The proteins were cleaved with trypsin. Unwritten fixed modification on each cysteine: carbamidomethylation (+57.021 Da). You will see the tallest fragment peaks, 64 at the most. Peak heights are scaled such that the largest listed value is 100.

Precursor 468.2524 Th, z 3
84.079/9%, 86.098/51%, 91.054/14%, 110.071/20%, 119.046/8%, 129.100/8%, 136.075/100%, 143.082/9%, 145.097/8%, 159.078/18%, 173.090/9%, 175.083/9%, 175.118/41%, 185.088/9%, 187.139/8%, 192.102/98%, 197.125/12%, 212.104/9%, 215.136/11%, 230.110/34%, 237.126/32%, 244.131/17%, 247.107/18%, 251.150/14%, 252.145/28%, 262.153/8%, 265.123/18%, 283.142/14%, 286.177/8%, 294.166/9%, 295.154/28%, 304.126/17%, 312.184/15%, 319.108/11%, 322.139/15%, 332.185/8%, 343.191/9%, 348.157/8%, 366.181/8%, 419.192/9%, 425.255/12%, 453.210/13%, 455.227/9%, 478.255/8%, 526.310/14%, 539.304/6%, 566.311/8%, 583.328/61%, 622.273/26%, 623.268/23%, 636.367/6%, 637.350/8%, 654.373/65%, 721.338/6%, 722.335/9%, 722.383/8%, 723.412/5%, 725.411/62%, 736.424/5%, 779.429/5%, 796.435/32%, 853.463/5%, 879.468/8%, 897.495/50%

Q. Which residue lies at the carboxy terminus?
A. Arginine (R).

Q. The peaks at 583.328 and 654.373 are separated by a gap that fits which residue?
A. The observed gap, 71.045, agrees with the residue mass of alanine (A), 71.037.

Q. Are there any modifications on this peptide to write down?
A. Modifications to report: none.

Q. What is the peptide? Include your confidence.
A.
* YTGAITAAAGTIHR, 0.99

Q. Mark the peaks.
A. 175.12 y1, 312.18 y2, 425.26 y3, 526.31 y4, 583.33 y5, 654.37 y6, 725.41 y7, 796.44 y8, 897.50 y9, 265.12 b2, 322.14 b3, 294.17 y2-H2O, 295.15 y2-NH3, 566.31 y5-NH3, 636.37 y6-H2O, 637.35 y6-NH3, 779.43 y8-NH3, 879.47 y9-H2O, 247.11 b2-H2O, 304.13 b3-H2O, 237.13 a2, 143.08 internal AA, 145.10 internal TA-CO, 159.08 internal TG, 173.09 internal TA, 197.13 internal IT-H2O, 212.10 internal TGA-H2O, 215.14 internal IT, 230.11 internal TGA, 244.13 internal TAA, 251.15 internal IH, 286.18 internal AIT, 86.10 imm L/I, 110.07 imm H, 136.08 imm Y

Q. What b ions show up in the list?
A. b2 and b3.

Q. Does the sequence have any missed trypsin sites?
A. No, none.